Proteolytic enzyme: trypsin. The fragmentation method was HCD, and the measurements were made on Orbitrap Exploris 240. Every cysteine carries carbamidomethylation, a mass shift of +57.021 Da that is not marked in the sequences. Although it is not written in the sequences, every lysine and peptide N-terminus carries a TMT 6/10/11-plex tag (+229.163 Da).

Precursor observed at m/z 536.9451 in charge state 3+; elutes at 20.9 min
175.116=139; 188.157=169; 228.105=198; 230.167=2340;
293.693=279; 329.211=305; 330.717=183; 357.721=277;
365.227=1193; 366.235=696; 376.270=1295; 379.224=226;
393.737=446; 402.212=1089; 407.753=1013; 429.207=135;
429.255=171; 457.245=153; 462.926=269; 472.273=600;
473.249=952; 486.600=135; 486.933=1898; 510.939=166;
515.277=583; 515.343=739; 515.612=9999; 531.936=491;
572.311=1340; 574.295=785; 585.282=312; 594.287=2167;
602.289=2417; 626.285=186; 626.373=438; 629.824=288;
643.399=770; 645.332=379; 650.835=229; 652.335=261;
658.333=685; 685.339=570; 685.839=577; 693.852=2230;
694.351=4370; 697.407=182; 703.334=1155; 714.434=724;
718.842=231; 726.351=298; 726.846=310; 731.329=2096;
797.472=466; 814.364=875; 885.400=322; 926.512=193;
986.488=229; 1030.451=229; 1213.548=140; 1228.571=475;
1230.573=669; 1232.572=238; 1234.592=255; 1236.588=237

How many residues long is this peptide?
A total of 10 residues.

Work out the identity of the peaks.
376.270 is y(1) +K, 330.717 is y(3)^2 +QR, 366.235 is y(4)^2 +A, 402.212 is b(2) +GD, 473.249 is b(3) +A, 602.289 is b(4) +E, 731.329 is b(5) +E, 515.343 is y(2)-NH3, 643.399 is y(3)-NH3, 714.434 is y(4)-NH3, 357.721 is y(4)-NH3^2, 814.364 is b(6)-CH4SO, 885.400 is b(7)-CH4SO, 574.295 is a(4), 703.334 is a(5), 515.612 is prec-CH4SO^3, 230.167 is whole tag

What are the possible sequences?
GDAEEM[+15.9949]AQRK
Reliability: secure, 99%

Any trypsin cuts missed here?
Uncut after R9; total 1.

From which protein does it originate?
Band 4.1-like protein 2 (Epb41l2, O70318), residues 126 to 135.

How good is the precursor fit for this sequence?
Theoretical m/z = 536.9520, thus error = -12.9 ppm.

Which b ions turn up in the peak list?
b2, b3, b4 and b5.